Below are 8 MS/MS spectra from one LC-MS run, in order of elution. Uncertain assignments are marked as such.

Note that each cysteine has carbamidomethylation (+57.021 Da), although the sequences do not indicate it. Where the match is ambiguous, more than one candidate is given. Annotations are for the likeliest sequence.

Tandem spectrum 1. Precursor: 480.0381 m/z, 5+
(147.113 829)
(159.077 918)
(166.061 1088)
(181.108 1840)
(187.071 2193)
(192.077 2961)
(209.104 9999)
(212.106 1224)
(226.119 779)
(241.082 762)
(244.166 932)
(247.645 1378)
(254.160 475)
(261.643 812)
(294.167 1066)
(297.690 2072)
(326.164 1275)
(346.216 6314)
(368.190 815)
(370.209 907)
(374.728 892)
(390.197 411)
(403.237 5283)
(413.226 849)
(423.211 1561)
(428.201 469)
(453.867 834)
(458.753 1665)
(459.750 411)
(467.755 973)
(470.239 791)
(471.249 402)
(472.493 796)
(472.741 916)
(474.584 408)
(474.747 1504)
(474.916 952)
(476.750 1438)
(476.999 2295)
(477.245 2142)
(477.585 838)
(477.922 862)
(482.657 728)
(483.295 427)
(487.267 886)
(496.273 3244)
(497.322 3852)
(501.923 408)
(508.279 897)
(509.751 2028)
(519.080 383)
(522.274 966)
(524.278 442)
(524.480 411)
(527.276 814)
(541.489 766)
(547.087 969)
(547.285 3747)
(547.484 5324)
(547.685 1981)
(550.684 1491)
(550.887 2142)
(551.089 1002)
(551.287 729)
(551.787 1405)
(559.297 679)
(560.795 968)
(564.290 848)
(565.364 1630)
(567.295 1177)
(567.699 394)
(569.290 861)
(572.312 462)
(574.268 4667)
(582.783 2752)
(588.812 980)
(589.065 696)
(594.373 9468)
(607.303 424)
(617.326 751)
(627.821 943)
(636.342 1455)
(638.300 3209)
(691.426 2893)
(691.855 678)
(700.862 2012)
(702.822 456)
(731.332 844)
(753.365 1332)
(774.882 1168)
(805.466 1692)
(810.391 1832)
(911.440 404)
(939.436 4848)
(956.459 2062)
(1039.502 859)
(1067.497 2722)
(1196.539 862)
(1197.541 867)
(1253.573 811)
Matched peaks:
- 147.11: y1+ +K
- 244.17: y2+ +P
- 497.32: y4+ +PR
- 594.37: y5+ +P
- 297.69: y5++
- 691.43: y6+ +P
- 346.22: y6++
- 374.73: y7++ +G
- 805.47: y8+ +G
- 403.24: y8++
- 467.76: y9++ +E
- 496.27: y10++ +G
- 560.80: y11++ +E
- 209.10: b2+ +AH
- 368.19: b6++
- 509.75: b9++ +PEG
- 574.27: b10++ +E
- 638.30: b11++ +Q
- 702.82: b12++ +E
- 731.33: b13++ +G
- 458.75: y9-H2O++
- 487.27: y10-H2O++
- 551.79: y11-H2O++
- 1067.50: b20-H2O++
- 181.11: a2+
- 159.08: int EG-CO
- 187.07: int EG
- 254.16: int RP
- 527.28: int PCLR
Ranked matches:
1. AHPCLRPEGEQEGEGGPPPRPK selected as M+1: 0.90
Modified residues: only the fixed ones; Bond coverage: 14 of 21

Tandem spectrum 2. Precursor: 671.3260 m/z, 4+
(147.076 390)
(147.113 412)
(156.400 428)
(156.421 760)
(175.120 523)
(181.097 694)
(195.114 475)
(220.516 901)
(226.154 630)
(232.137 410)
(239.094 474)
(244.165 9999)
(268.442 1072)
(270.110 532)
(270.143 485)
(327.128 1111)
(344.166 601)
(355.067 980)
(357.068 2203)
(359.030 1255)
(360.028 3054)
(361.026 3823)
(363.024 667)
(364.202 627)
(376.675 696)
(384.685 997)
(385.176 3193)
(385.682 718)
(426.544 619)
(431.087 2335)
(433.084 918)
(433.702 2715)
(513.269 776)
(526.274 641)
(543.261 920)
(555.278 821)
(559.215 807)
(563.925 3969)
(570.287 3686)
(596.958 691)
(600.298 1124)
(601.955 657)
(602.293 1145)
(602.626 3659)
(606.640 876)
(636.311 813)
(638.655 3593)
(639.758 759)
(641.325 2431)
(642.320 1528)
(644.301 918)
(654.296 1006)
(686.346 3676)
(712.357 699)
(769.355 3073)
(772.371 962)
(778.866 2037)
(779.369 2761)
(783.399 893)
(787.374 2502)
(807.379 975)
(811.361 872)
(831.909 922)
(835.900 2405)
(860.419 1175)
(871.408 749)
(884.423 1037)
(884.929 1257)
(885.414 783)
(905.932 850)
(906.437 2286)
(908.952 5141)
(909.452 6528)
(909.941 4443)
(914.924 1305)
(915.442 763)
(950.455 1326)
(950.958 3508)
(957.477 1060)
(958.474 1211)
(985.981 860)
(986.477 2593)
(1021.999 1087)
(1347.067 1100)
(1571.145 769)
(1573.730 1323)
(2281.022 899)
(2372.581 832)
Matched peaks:
- 147.11: y1+ +K
- 244.17: y2+ +P
- 513.27: y5+ +PGD
- 570.29: y6+ +G
- 641.33: y7+ +A
- 712.36: y8+ +A
- 783.40: y9+ +A
- 831.91: y17++
- 860.42: y18++ +G
- 908.95: y19++ +P
- 957.48: y20++ +P
- 638.66: y20+++
- 543.26: b4+
- 769.36: b6+ +EP
- 385.18: b6++
- 433.70: b7++ +P
- 807.38: b14++
- 871.41: b15++ +Q
- 914.92: b16++ +S
- 950.46: b17++ +A
- 985.98: b18++ +A
- 226.15: y2-H2O+
- 654.30: b5-H2O+
- 905.93: b16-H2O++
- 270.11: int PGD
- 327.13: int GPGD
- 909.45: y19++ iso1
Ranked matches:
1. Q[+0.9840]RQEEPPPGPQRPDQSAAAAGPGDPK: 0.50
2. QRQ[+0.9840]EEPPPGPQRPDQSAAAAGPGDPK: 0.50

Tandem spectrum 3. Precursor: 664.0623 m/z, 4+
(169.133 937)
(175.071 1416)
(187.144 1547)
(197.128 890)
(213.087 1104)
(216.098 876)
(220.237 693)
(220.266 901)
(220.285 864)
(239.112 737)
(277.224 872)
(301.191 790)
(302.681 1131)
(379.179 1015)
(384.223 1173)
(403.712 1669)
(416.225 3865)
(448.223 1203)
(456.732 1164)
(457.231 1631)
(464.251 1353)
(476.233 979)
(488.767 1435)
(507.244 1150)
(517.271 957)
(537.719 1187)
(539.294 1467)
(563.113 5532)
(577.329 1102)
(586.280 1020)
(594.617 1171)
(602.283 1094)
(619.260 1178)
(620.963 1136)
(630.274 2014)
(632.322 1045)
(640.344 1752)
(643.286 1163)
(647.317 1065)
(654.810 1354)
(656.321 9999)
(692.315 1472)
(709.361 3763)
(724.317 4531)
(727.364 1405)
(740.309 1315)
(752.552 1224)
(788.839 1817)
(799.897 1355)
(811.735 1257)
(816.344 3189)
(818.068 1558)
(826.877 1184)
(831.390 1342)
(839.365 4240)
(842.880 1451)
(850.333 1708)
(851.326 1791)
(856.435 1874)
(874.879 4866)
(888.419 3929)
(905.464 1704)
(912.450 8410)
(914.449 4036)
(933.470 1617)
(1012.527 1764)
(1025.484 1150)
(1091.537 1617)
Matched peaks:
- 416.23: y4+
- 517.27: y5+ +T
- 831.39: y8+ +ANE
- 888.42: y9+ +G
- 1025.48: y10+ +H
- 630.27: y12++ +SM[+15.9949]
- 724.32: y14++ +TS
- 788.84: y15++ +E
- 839.37: y16++ +T
- 874.88: y17++ +A
- 709.36: b7+
- 403.71: b8++ +P
- 488.77: b10++ +VA
- 539.29: b11++ +T
- 692.32: y14-CH4SO++
- 842.88: y17-CH4SO++
- 175.07: a2+
Ranked matches:
1. DSPGRPVPVATETSSM[+15.9949]HGANETPSGR: 0.90
Modified residues: oxidation on M16; Bond coverage: 12 of 25

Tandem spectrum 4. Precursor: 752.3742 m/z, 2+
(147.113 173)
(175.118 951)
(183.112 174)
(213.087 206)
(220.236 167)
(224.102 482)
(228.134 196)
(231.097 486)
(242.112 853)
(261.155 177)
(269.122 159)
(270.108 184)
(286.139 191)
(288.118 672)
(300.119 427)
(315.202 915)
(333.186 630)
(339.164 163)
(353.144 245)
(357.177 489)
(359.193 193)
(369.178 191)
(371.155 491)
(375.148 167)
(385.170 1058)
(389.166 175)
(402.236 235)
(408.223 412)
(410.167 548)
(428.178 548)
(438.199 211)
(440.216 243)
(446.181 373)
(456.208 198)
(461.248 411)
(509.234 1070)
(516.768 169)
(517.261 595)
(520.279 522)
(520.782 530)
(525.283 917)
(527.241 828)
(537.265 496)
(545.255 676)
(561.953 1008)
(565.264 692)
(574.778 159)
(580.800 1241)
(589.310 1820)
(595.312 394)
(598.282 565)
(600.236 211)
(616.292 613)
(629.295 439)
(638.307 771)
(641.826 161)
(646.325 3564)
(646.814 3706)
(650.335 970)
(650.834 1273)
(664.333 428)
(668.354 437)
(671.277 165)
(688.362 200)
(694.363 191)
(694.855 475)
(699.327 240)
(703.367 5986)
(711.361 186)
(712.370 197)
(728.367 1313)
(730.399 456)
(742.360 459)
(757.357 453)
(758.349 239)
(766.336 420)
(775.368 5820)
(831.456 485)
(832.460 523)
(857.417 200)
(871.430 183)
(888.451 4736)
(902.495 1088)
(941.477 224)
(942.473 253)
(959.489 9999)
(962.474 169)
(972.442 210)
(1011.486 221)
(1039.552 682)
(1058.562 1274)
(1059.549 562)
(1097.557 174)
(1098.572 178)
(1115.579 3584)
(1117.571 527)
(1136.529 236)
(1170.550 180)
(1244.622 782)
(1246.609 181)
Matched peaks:
- 175.12: y1+ +R
- 333.19: y3+ +GT
- 461.25: y4+ +Q
- 589.31: y5+ +Q
- 646.33: y6+ +G
- 775.37: y7+ +Q[+0.9840]
- 888.45: y8+ +I
- 959.49: y9+ +A
- 1058.56: y10+ +V
- 1115.58: y11+ +G
- 1244.62: y12+ +E
- 389.17: b4+
- 545.26: b6+ +GV
- 616.29: b7+ +A
- 629.30: y6-NH3+
- 757.36: y7-H2O+
- 871.43: y8-NH3+
- 941.48: y9-H2O+
- 520.78: y10-H2O++
- 1097.56: y11-H2O+
- 664.33: y13-H2O++
- 242.11: b3-H2O+
- 371.16: b4-H2O+
- 428.18: b5-H2O+
- 527.24: b6-H2O+
- 598.28: b7-H2O+
- 711.36: b8-H2O+
- 517.26: a6+
- 213.09: int TE-H2O
- 228.13: int GVA
- 231.10: int TE
- 270.11: int TEG-H2O
- 286.14: int EGV
- 288.12: int TEG
- 357.18: int EGVA
- 375.15: int STEG
- 942.47: y9-H2O+ iso1
Ranked matches:
1. ASTEGVAIQ[+0.9840]GQQGTR: 0.99
Modified residues: deamidation on Q9; Bond coverage: 11 of 14

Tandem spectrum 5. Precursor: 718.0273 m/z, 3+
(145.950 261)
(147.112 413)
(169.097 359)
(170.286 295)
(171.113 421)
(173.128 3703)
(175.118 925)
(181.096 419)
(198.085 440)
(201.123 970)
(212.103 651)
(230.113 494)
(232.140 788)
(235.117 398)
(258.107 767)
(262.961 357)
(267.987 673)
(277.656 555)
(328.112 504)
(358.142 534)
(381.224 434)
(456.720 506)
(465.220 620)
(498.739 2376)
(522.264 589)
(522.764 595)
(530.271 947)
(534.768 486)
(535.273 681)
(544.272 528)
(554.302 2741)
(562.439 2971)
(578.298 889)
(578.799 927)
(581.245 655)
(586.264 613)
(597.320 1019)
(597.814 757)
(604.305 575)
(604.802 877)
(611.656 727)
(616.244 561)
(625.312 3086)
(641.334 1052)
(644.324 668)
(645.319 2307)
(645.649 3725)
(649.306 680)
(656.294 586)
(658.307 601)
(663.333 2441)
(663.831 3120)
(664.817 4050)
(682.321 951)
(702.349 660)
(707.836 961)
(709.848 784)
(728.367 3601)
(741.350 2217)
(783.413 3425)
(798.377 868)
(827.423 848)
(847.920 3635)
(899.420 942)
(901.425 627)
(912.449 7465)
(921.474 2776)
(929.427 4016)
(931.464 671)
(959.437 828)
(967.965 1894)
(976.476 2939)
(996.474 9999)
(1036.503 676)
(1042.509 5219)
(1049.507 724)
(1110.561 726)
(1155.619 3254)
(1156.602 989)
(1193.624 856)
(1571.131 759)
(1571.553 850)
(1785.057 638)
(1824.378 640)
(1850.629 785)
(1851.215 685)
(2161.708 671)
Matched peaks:
- 175.12: y1+ +R
- 554.30: y6+
- 277.66: y6++
- 641.33: y7+ +S
- 728.37: y8+ +S
- 1193.62: y13+
- 597.32: y13++
- 783.41: y16++ +Q[+0.9840]SR
- 847.92: y17++ +E
- 912.45: y18++ +E
- 976.48: y19++ +Q
- 201.12: b2+ +SL
- 959.44: b8+
- 967.97: y19-NH3++
- 173.13: a2+
- 212.10: int PGG
Ranked matches:
1. SLQEEQ[+0.9840]SRPPTAVSSPGGPAR: 0.99
Modified residues: deamidation on Q6; Bond coverage: 9 of 20

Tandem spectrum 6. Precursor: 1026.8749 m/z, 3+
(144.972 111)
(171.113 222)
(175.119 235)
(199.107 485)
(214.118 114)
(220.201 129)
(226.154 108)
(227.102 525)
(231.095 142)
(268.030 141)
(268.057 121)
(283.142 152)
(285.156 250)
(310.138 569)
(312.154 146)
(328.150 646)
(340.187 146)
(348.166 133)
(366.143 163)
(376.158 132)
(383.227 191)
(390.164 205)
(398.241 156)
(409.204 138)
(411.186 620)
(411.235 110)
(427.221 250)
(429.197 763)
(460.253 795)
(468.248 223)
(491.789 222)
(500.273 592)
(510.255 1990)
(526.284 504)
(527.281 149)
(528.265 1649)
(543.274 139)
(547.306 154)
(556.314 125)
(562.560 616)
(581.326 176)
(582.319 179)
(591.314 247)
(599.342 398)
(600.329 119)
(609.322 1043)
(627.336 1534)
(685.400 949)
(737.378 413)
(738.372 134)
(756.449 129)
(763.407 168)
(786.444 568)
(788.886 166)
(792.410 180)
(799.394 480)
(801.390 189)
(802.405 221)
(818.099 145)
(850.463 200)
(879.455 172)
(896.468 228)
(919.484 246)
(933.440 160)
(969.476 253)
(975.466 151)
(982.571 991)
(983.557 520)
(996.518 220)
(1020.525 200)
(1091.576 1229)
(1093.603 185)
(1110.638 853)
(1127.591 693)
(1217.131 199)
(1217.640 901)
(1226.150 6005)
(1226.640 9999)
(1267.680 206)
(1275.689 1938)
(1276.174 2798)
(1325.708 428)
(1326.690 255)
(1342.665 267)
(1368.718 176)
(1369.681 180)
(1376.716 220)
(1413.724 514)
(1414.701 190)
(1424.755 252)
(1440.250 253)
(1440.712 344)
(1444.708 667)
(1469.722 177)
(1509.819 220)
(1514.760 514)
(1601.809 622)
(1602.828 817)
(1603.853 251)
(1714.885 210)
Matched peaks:
- 175.12: y1+ +R
- 460.25: y4+ +PTS
- 685.40: y6+ +PK
- 786.44: y7+ +T
- 982.57: y9+ +PV
- 491.79: y9++
- 1110.64: y10+ +Q
- 1326.69: y12+ +TD
- 1413.72: y13+ +S
- 1514.76: y14+ +T
- 1601.81: y15+ +S
- 1714.89: y16+ +I
- 1091.58: y20++
- 1226.15: y23++ +PTA
- 1275.69: y24++ +V
- 1440.25: y27++ +ETV
- 199.11: b2+ +TP
- 328.15: b3+ +E
- 429.20: b4+ +T
- 528.27: b5+ +V
- 627.34: b6+ +V
- 896.47: b9+ +PTA
- 1093.60: y10-NH3+
- 547.31: y10-NH3++
- 792.41: y15-H2O++
- 1217.13: y23-H2O++
- 310.14: b3-H2O+
- 411.19: b4-H2O+
- 510.26: b5-H2O+
- 609.32: b6-H2O+
- 1217.64: b12-H2O+
- 171.11: a2+
- 500.27: a5+
- 599.34: a6+
- 1020.53: parent-H2O+++
- 226.15: int PK
- 227.10: int PE
- 231.10: int ET
- 340.19: int PEL
- 427.22: int PETV
- 468.25: int PELQ
- 526.28: int PETVV
- 581.33: int PELQI
Ranked matches:
1. TPETVVPTAPELQISTSTDQPVTPKPTSR selected as M+1: 0.90
Modified residues: none; Bond coverage: 17 of 28

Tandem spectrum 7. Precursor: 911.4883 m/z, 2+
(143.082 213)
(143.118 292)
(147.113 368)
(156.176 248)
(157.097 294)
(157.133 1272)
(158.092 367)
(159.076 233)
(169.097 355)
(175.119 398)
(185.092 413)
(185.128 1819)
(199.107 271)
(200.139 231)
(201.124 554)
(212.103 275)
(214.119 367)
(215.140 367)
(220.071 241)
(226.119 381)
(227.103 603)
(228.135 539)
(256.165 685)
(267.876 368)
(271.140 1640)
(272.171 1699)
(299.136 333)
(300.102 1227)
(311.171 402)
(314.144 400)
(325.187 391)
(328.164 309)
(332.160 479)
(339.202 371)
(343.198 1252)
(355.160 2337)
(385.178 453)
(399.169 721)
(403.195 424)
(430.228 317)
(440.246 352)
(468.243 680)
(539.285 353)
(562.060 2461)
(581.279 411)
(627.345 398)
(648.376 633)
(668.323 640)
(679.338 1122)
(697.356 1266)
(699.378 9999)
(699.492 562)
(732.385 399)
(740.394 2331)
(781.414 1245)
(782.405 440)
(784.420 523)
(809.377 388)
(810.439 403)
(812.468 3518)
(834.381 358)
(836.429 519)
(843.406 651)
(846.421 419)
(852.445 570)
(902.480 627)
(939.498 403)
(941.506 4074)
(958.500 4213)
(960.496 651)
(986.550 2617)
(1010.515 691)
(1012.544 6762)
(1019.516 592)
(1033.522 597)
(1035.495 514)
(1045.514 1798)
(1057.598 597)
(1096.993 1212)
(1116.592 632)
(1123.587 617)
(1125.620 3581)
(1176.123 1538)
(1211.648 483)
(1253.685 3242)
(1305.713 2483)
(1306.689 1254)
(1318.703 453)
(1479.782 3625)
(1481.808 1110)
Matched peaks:
- 175.12: y1+ +R
- 272.17: y2+ +P
- 699.38: y7+
- 812.47: y8+ +L
- 941.51: y9+ +Q[+0.9840]
- 1012.54: y10+ +A
- 1125.62: y11+ +L
- 1253.69: y12+ +Q
- 627.35: y12++
- 1479.78: y14+ +PE
- 740.39: y14++
- 185.13: b2+ +AL
- 256.17: b3+ +A
- 343.20: b4+ +S
- 440.25: b5+ +P
- 697.36: b7+ +EQ
- 810.44: b8+ +L
- 1010.52: b10+ +AQ[+0.9840]
- 1123.59: b11+ +L
- 158.09: y1-NH3+
- 325.19: b4-H2O+
- 679.34: b7-H2O+
- 157.13: a2+
- 902.48: parent-H2O++
- 157.10: int GV
- 159.08: int AS
- 185.09: int SP
- 199.11: int PE-CO
- 227.10: int PE
- 355.16: int PEQ
- 468.24: int PEQL
- 539.29: int PEQLA
- 668.32: int PEQLAQ[+0.9840]
Ranked matches:
1. ALASPEQLAQ[+0.9840]LPSSGVPR: 0.99
Modified residues: deamidation on Q10; Bond coverage: 12 of 17

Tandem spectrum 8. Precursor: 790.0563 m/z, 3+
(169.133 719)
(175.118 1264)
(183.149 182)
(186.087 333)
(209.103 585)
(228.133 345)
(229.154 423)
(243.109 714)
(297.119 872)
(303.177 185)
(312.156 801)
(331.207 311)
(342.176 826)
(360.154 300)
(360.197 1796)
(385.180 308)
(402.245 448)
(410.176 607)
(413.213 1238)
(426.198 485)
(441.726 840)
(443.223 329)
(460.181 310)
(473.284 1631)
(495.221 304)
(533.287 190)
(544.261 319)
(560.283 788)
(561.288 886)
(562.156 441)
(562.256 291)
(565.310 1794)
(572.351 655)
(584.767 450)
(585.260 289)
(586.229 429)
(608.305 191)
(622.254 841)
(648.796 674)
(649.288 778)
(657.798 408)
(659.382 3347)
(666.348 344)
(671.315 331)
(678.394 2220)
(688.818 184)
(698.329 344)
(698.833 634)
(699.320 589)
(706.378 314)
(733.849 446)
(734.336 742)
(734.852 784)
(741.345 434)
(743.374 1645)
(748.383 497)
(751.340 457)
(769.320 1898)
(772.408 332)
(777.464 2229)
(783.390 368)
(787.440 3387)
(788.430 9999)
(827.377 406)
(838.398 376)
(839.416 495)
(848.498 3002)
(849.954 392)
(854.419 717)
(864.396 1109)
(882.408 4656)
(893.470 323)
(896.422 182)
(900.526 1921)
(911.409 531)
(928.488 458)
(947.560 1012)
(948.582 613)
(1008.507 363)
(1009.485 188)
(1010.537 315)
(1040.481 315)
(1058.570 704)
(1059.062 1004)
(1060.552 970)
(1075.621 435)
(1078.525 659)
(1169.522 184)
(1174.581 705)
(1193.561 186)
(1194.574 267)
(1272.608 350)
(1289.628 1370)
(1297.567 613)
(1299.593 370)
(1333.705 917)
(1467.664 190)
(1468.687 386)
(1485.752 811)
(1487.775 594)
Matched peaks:
- 175.12: y1+ +R
- 303.18: y2+ +Q
- 360.20: y3+ +G
- 473.28: y4+ +L
- 572.35: y5+ +V
- 659.38: y6+ +S
- 787.44: y7+ +Q
- 900.53: y8+ +L
- 1060.55: y9+ +C
- 1174.58: y10+ +N
- 1289.63: y11+ +D
- 1485.75: y13+ +PV
- 743.37: y13++
- 209.10: b2+ +AH
- 410.18: b4+ +SN
- 622.25: b6+ +PD
- 769.32: b7+ +F
- 882.41: b8+ +L
- 1078.53: b10+ +PV
- 1193.56: b11+ +D
- 1272.61: y11-NH3+
- 734.85: y13-NH3++
- 864.40: b8-H2O+
- 854.42: a8+
- 312.16: int PVD
- 360.15: int PDF
- 426.20: int PVDN
- 586.23: int PVDNC
- 1194.57: b11+ iso1
Ranked matches:
1. AHSNPDFLPVDNCLQSVLGQR selected as M+1: 0.90
Modified residues: only the fixed ones; Bond coverage: 16 of 20

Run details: This sample is of Homo sapiens origin. Sample details: strain: NB4; material: cells; medium: RPMI-1640; method: label-free nanoLC-MS/MS, Q Exactive, Top10 HCD. Proteolysis: trypsin. Dissociation method: HCD.